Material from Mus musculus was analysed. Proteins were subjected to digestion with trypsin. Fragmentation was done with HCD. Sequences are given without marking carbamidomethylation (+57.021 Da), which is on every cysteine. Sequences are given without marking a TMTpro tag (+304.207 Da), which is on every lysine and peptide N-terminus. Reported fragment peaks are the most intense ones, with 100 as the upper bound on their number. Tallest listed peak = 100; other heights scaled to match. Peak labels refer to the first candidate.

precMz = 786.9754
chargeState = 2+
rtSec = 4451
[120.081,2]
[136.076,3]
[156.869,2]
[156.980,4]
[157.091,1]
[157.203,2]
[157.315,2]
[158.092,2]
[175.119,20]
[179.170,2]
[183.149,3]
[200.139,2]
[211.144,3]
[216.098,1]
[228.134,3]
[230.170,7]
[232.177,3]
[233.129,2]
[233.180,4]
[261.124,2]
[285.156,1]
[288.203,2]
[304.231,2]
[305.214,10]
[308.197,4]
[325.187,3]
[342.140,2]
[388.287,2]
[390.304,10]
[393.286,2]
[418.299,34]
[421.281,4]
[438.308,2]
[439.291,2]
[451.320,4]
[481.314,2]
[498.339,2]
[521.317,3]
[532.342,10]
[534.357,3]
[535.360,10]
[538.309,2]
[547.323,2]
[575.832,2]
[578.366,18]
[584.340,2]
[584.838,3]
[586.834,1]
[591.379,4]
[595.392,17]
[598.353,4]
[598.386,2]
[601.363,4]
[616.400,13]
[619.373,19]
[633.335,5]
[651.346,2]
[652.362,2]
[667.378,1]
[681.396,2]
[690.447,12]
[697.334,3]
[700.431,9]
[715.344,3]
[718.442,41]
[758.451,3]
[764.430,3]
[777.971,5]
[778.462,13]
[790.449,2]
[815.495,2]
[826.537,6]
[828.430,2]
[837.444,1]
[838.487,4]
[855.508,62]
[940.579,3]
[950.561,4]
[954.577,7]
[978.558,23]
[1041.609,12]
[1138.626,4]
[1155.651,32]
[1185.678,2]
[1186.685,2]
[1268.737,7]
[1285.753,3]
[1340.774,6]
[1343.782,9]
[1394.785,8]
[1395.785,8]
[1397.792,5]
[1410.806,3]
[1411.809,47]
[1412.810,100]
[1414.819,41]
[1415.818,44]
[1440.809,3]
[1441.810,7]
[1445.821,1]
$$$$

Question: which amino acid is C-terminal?
Residue: arginine (R).

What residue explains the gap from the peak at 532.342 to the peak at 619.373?
The gap equals 87.031 and corresponds to serine (S), which has a residue mass of 87.032.

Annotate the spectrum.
[(855.508, "y7"), (718.442, "b4"), (418.299, "b1"), (1155.651, "y10"), (978.558, "b6"), (175.119, "y1"), (619.373, "b3"), (578.366, "y5-NH3"), (595.392, "y5"), (778.462, "precursor-NH3++"), (1041.609, "y9"), (690.447, "a4"), (532.342, "b2"), (390.304, "a1"), (305.214, "cleaved tag"), (700.431, "b4-H2O"), (954.577, "y8"), (777.971, "precursor-H2O++"), (838.487, "y7-NH3"), (308.197, "internal PPL"), (421.281, "internal PPLL"), (950.561, "a6"), (1138.626, "y10-NH3"), (601.363, "b3-H2O"), (591.379, "a3"), (1285.753, "b9"), (183.149, "internal PL-CO"), (758.451, "y6"), (211.144, "internal PL"), (136.076, "immonium Y"), (261.124, "internal PY"), (233.129, "internal PY-CO"), (681.396, "internal PYPPLL"), (288.203, "y2"), (158.092, "y1-NH3"), (498.339, "y4"), (481.314, "y4-NH3"), (815.495, "b5")]

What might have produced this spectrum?
  LNSVPYPPLLR	firm